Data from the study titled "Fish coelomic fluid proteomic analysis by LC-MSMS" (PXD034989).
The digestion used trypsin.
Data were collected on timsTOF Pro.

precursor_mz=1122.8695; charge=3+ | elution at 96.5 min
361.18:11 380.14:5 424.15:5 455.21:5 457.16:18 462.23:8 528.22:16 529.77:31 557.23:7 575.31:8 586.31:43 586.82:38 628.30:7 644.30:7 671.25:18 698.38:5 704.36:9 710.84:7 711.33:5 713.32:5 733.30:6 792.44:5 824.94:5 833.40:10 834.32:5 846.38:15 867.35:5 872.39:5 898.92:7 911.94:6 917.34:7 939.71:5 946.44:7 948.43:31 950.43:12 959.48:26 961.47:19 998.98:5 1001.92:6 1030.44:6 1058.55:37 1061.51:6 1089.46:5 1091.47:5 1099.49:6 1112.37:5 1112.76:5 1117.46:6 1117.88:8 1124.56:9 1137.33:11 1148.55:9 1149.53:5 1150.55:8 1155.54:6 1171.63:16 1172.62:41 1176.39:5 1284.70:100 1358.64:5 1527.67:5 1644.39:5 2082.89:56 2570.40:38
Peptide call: LPM(+15.99)TGGAAMLVLLPDEDVDYTSIDEEITGER - leaning or LPMTGGAAM(+15.99)LVLLPDEDVDYTSIDEEITGER - doubtful
Measured neutral mass: 3365.587 Da
Fragment annotation (best match):
361.18: y3
462.23: y4
575.31: y5
704.36: y6
833.40: y7
948.43: y8
1061.51: y9
1148.55: y10
1527.67: y13
2082.89: y18
644.30: b7
846.38: b9
959.48: b10
1058.55: b11
1171.63: b12
1284.70: b13
380.14: internal DYT
455.21: internal LPDE
457.16: internal PDED
671.25: internal PDEDVD